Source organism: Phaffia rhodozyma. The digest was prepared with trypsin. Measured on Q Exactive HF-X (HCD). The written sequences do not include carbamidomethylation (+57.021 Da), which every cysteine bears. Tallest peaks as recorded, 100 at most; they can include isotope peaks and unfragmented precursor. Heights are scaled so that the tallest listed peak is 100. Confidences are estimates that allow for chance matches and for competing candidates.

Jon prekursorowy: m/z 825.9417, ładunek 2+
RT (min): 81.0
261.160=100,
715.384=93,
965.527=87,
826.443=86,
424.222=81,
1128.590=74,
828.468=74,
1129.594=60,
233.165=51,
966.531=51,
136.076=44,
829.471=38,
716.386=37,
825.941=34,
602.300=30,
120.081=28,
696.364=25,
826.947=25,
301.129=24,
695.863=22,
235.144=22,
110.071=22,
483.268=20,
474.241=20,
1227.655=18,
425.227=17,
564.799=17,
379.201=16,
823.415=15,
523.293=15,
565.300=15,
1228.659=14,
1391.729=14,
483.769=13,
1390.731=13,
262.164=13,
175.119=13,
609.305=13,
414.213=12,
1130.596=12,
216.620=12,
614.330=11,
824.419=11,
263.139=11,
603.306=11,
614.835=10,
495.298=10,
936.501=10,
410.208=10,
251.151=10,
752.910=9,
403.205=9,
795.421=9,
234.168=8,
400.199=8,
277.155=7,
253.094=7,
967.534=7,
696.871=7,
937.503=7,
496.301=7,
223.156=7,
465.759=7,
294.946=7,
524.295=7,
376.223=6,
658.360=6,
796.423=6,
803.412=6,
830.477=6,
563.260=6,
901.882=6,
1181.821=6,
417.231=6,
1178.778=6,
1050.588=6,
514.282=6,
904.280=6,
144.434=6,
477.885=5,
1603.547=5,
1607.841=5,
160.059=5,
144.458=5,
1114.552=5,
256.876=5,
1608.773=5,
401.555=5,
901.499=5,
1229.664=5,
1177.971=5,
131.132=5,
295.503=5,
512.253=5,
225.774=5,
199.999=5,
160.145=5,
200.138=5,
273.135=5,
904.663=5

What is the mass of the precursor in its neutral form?
The expression (m/z − 1.00728) × 2 evaluates to 1649.869 Da.

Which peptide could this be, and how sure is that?
FLYVYHIIQANNR
Reliability: 0.99
Also possible: none

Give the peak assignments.
imm(H) at 110.071 | imm(F) at 120.081 | imm(Y) at 136.076 | y1 at 175.119 | int. HI-CO at 223.156 | a2 at 233.165 | a2 isotope at 234.168 | int. YV-CO at 235.144 | int. HI at 251.151 | b2 at 261.160 | b2 isotope at 262.164 | int. YV at 263.139 | int. YH-CO at 273.135 | int. LY at 277.155 | int. YH at 301.129 | int. LYV at 376.223 | int. VYH at 400.199 | y3 at 403.205 | int. YHI at 414.213 | b3 at 424.222 | b3 isotope at 425.227 | y4 at 474.241 | y8++ at 483.268 | y8++ isotope at 483.769 | a4 at 495.298 | a4 isotope at 496.301 | b4 at 523.293 | b4 isotope at 524.295 | int. YVYH at 563.260 | y9++ at 564.799 | y9++ isotope at 565.300 | y5 at 602.300 | y5 isotope at 603.306 | y10++ at 614.330 | y10++ isotope at 614.835 | y11++ at 695.863 | y11++ isotope at 696.364 | y11++ 2nd isotope at 696.871 | y6 at 715.384 | y6 isotope at 716.386 | a6 at 795.421 | a6 isotope at 796.423 | b6 at 823.415 | b6 isotope at 824.419 | precursor++ at 825.941 | y7 at 828.468 | y7 isotope at 829.471 | y7 2nd isotope at 830.477 | b7 at 936.501 | b7 isotope at 937.503 | y8 at 965.527 | y8 isotope at 966.531 | y8 2nd isotope at 967.534 | y9 at 1128.590 | y9 isotope at 1129.594 | y9 2nd isotope at 1130.596 | y10 at 1227.655 | y10 isotope at 1228.659 | y10 2nd isotope at 1229.664 | y11 at 1390.731 | y11 isotope at 1391.729